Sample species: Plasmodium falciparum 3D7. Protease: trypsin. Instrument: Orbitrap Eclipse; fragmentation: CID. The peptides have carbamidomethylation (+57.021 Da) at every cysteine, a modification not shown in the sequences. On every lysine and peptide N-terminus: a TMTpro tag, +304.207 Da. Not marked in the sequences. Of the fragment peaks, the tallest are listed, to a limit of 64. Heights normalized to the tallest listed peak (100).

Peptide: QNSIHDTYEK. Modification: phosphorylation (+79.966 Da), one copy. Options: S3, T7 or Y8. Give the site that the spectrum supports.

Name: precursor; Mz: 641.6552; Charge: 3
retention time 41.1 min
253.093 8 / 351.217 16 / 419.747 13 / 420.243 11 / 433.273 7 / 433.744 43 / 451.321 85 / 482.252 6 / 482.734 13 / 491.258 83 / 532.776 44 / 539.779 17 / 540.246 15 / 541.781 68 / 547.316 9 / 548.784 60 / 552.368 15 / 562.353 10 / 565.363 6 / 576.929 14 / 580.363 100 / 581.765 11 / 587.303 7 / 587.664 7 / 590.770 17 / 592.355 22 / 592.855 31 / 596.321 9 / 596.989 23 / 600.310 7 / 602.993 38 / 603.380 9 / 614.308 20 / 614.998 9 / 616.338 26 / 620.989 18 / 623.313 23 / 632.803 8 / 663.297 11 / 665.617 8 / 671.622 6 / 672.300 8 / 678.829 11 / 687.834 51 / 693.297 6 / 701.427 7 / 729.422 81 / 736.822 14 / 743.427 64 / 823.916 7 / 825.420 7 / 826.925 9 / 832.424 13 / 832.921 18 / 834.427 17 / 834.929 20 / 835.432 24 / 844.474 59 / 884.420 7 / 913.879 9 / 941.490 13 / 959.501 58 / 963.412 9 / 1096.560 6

y6(2+) at 548.784, y4 at 844.474 and y5 at 959.501 can be explained by S3 but not by T7. Judged by y6(2+) at 548.784, y3 at 743.427 and y4 at 844.474, the fit is to S3 and not to Y8. It is on S3, making the peptide QNS(+79.97)IHDTYEK.

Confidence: very strong, 99%
Fragment assignments: 451.321 y1 +K, 580.363 y2 +E, 743.427 y3 +Y, 844.474 y4 +T, 959.501 y5 +D, 1096.560 y6 +H, 548.784 y6(2+), 433.273 b1 +Q, 547.316 b2 +N, 482.734 b5(2+) +S(+79.97)IH, 540.246 b6(2+) +D, 590.770 b7(2+) +T, 672.300 b8(2+) +Y, 736.822 b9(2+) +E, 562.353 y2-H2O, 941.490 y5-H2O, 539.779 y6-H2O(2+), 596.321 y7-H2O(2+), 616.338 b3-H3PO4, 729.422 b4-H3PO4, 433.744 b5-H3PO4(2+), 491.258 b6-H3PO4(2+), 541.781 b7-H3PO4(2+), 581.765 b7-H2O(2+), 623.313 b8-H3PO4(2+), 663.297 b8-H2O(2+), 687.834 b9-H3PO4(2+), 253.093 internal-HD